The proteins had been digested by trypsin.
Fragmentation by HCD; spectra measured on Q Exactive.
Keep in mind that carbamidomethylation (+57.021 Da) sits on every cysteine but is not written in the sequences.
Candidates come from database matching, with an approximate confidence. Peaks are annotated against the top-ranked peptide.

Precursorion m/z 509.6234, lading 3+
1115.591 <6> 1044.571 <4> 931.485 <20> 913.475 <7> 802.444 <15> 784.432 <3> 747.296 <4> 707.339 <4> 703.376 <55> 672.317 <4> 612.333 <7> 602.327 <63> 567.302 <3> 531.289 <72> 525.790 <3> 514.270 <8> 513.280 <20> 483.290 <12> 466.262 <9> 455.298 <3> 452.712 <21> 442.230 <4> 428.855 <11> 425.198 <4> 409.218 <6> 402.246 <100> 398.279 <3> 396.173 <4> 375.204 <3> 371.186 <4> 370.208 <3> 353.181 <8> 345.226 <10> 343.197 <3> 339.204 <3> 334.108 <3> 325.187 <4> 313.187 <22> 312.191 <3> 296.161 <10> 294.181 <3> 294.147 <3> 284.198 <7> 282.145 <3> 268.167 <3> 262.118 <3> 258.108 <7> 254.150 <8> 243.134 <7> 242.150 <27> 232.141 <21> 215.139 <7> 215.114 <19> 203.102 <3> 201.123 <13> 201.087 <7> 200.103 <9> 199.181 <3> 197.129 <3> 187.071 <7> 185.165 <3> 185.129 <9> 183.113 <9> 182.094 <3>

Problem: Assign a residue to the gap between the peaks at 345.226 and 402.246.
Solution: Here the gap is 57.020, a match for glycine (G) with its residue mass of 57.021.

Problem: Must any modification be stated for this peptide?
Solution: The answer is no.

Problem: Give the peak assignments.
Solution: y2+ = 232.141, y3+ = 345.226, y4+ = 402.246, y5+ = 531.289, y6+ = 602.327, y7+ = 703.376, y8+ = 802.444, y9+ = 931.485, y10+ = 1044.571, b3+ = 284.198, b5+ = 483.290, y2-NH3+ = 215.114, y5-H2O+ = 513.280, y8-H2O+ = 784.432, y9-H2O+ = 913.475, a5+ = 455.298, internal VT-H2O = 183.113, internal AI = 185.129, internal EG = 187.071, internal QA = 200.103, internal AE = 201.087, internal VT = 201.123, internal IE-CO = 215.139, internal IQ = 242.150, internal IE = 243.134, internal AEG = 258.108, internal IQA = 313.187, internal QAIE = 442.230

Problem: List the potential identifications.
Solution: GIIQAIEVTAEGIGR
P(correct): 0.99
Lower-ranked matches: -

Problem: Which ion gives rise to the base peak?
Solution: It is y4+ at m/z 402.246: the last 4 residues (GIGR), charge 1+.